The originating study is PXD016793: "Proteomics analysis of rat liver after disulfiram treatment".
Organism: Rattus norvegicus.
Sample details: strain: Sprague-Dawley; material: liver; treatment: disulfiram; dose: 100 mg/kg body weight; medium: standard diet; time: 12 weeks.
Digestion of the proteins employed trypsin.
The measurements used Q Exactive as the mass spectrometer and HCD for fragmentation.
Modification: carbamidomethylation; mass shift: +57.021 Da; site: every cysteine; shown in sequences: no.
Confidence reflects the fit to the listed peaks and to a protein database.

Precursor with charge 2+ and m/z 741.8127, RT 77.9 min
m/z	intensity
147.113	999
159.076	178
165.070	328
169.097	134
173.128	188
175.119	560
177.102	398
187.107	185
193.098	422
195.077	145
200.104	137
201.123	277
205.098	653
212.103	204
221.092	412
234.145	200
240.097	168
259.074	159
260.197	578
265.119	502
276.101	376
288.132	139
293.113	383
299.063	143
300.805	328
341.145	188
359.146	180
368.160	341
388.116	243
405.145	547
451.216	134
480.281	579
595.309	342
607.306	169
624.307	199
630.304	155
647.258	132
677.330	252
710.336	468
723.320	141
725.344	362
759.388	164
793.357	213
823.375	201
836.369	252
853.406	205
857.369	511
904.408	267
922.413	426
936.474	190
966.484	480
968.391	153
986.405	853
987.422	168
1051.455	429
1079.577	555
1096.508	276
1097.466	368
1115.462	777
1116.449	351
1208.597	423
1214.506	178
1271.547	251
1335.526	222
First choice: FGYEEM(ox)DN(deam)GYLK (confident)
Modifications: oxidation on M6 and deamidation on N8
Molecular formula: C66H91N13O24S
Explained intensity: 39%
Backbone bonds with an ion: 10 of 11
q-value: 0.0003
From protein: Peroxisomal acyl-coenzyme A oxidase 1 (Acox1, P07872)
Location: 230-241
Protein's organism: Rattus norvegicus
Observed mass: 1481.611 Da
Stretches of unproven order: G9-Y10
Identified fragments: 147.113 -> y1 | 986.405 -> y8 | 1115.462 -> y9 | 205.098 -> b2 | 480.281 -> y4 | 260.197 -> y2 | 857.369 -> y7 | 710.336 -> y6 | 1051.455 -> y9-CH4SO | 922.413 -> y8-CH4SO | 177.102 -> a2 | 595.309 -> y5 | 368.160 -> b3 | 1271.547 -> y11-CH4SO | 1335.526 -> y11 | 968.391 -> y8-H2O